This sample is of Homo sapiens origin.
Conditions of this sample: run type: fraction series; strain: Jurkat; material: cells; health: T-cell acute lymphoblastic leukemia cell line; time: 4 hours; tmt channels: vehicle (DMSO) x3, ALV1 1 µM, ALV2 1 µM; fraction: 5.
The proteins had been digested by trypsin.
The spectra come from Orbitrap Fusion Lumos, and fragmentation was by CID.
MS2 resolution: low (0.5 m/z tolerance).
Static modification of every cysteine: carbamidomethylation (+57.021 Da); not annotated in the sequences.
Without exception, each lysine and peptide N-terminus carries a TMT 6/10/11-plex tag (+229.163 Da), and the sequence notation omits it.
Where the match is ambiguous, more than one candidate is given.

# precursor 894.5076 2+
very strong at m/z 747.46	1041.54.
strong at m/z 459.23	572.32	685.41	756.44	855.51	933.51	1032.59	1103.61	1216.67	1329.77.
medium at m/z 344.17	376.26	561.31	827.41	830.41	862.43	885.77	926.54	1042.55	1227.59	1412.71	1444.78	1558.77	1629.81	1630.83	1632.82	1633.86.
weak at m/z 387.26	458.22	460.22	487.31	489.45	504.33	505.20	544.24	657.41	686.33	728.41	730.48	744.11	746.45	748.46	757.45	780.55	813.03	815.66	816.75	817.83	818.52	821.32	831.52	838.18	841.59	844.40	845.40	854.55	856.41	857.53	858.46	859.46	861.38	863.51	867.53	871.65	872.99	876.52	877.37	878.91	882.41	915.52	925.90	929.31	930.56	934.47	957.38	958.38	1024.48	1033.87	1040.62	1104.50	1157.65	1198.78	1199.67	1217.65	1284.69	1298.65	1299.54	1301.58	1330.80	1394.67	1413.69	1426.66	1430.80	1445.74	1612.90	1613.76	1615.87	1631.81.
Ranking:
#1 NDILAVADWGQK - high, 99%
Modified residues: only the fixed ones
Calculated monoisotopic mass: 1786.9983 Da
Error: +1.3 ppm
Cleavages seen: 11 of 11
Precursor neutral mass: 1787.001 Da
Residues whose order the peaks leave open: none
What each peak is:
344.17 b1
376.26 y1
458.22 y6-H2O++
459.23 b2
460.22 b2 M+1
504.33 y2
505.20 y2 M+1
561.31 y3
572.32 b3
657.41 a4
685.41 b4
686.33 b4 M+1
728.41 a5
730.48 y4-NH3
747.46 y4
748.46 y4 M+1
756.44 b5
757.45 b5 M+1
855.51 b6
856.41 b6 M+1
862.43 y5
863.51 y5 M+1
885.77 p-H2O++
926.54 b7
933.51 y6
934.47 y6 M+1
1024.48 b8-NH3
1032.59 y7
1041.54 b8
1042.55 b8 M+1
1103.61 y8
1104.50 y8 M+1
1216.67 y9
1217.65 y9 M+1
1227.59 b9
1284.69 b10
1329.77 y10
1330.80 y10 M+1
1412.71 b11
1413.69 b11 M+1
1444.78 y11
1445.74 y11 M+1